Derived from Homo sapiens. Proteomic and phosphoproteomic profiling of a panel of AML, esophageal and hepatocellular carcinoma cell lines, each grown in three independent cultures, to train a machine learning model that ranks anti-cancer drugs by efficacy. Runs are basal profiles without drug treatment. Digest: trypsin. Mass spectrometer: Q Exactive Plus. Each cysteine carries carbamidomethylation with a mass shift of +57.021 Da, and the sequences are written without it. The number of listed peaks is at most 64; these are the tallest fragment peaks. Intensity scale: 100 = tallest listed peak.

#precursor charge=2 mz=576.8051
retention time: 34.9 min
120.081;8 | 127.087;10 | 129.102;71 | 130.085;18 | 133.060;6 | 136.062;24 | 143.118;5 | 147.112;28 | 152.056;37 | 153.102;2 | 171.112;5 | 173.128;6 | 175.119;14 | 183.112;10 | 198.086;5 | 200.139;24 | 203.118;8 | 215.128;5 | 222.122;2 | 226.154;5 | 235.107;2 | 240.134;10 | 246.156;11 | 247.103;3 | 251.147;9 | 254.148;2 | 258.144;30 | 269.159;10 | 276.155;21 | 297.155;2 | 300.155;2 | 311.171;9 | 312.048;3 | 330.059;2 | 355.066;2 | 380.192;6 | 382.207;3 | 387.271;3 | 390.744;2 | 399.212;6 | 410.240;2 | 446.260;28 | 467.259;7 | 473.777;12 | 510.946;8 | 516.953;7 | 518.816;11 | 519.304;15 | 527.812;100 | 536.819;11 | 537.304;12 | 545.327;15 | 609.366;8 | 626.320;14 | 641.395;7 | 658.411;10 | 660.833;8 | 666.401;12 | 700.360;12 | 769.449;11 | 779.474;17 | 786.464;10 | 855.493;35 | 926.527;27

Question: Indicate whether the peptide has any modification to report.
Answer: Yes, it has phosphorylation on S3.

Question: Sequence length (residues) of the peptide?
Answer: 10 amino acid residues.

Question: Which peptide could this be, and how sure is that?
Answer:
- KAS(+79.97)QLVGIEK	0.99

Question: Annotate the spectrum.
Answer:
m/z 147.112: y1
m/z 276.155: y2
m/z 446.260: y4
m/z 545.327: y5
m/z 658.411: y6
m/z 786.464: y7
m/z 200.139: b2
m/z 129.102: y1-18
m/z 130.085: y1-17
m/z 258.144: y2-18
m/z 769.449: y7-17
m/z 855.493: y8-98
m/z 926.527: y9-98
m/z 183.112: b2-17
m/z 269.159: b3-98
m/z 609.366: b6-98
m/z 779.474: b8-98
m/z 527.812: parent-98^2
m/z 143.118: internal-GI-28
m/z 171.112: internal-GI
m/z 300.155: internal-GIE

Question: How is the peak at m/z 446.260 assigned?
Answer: The signal at m/z 446.260 is annotated y4: the last 4 residues (GIEK), charge 1+.